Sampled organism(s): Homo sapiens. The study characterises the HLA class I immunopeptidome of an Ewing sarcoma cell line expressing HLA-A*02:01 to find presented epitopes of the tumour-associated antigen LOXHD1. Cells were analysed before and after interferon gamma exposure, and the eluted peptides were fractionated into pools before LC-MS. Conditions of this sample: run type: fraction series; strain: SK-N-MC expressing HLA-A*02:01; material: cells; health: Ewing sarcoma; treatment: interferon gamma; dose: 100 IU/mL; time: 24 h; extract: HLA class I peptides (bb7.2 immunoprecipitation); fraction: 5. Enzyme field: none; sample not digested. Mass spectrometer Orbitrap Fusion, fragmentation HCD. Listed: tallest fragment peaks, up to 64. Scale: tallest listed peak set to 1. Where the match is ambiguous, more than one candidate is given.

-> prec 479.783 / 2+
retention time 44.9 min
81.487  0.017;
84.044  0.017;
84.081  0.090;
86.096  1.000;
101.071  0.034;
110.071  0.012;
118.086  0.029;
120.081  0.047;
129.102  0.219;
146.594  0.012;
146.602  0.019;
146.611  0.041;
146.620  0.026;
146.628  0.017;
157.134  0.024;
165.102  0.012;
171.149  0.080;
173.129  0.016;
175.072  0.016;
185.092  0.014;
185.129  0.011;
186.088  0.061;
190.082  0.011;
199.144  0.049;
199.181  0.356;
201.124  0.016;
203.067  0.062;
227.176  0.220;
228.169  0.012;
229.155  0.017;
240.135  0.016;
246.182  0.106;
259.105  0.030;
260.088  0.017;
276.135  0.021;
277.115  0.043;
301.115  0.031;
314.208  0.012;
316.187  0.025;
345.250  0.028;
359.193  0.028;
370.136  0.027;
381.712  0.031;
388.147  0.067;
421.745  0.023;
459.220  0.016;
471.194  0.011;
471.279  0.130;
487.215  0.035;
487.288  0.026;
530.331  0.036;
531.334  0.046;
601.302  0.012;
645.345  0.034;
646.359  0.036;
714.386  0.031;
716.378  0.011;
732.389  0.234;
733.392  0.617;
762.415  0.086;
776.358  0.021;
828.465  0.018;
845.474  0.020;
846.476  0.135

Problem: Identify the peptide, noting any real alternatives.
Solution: ILSDGQVKV [99%]

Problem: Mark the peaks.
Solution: 84.044: Q-NH3 immonium; 84.081: K-NH3 immonium; 86.096: L/I immonium; 101.071: Q immonium; 118.086: y1; 173.129: internal-LS-CO; 175.072: internal-SD-CO; 186.088: internal-GQ; 199.181: a2; 201.124: internal-LS; 203.067: internal-SD; 227.176: b2; 228.169: y2-H2O; 229.155: y2-NH3; 246.182: y2; 260.088: internal-SDG; 301.115: internal-DGQ; 314.208: b3; 345.250: y3; 388.147: internal-SDGQ; 530.331: y5; 714.386: y7-H2O; 732.389: y7; 845.474: y8

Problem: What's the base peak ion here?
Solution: m/z 86.096 represents L/I immonium, namely the immonium ion of leucine or isoleucine.

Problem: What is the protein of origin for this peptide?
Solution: Rho GTPase-activating protein 11A (ARHGAP11A, Q6P4F7), residues 952 to 960.